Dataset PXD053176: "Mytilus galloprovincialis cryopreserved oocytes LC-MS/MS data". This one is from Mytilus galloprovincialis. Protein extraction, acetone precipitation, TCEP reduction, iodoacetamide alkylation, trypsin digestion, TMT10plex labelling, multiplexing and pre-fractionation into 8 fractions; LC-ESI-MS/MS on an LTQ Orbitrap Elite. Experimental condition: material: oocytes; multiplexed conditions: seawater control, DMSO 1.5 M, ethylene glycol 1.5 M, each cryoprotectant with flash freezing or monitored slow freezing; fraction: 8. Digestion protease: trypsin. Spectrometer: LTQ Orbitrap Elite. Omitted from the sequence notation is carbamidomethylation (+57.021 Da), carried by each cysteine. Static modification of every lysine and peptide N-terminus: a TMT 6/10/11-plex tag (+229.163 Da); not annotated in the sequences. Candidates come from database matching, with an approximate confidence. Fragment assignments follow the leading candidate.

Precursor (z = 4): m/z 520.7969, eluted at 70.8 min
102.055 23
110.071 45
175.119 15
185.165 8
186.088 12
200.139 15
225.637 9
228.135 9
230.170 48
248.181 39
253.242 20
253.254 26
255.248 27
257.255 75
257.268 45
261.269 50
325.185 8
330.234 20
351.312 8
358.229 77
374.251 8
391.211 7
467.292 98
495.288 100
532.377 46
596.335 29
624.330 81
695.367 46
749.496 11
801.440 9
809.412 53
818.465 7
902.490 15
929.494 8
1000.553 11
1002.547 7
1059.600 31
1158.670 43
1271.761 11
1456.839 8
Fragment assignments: 102.055 [Imm-E], 110.071 [Imm-H], 175.119 [y1], 186.088 [internal AN], 200.139 [internal NI-CO], 228.135 [internal NI], 230.170 [cleaved tag], 330.234 [a1], 358.229 [b1], 467.292 [a2], 495.288 [b2], 532.377 [y2], 596.335 [a3], 624.330 [b3], 695.367 [b4], 801.440 [y5-NH3], 809.412 [b5], 818.465 [y5], 929.494 [y6-NH3], 1059.600 [y7], 1158.670 [y8], 1271.761 [y9], 1456.839 [y11]
Proposed peptide: QHEANIVLQNGDKR
Assignment confidence: 0.90
PTMs: only the fixed ones | Bonds covered: 10 of 13 | Neutral mass: 2079.158 Da | Order not shown by the fragments: L8-Q9, N10-D12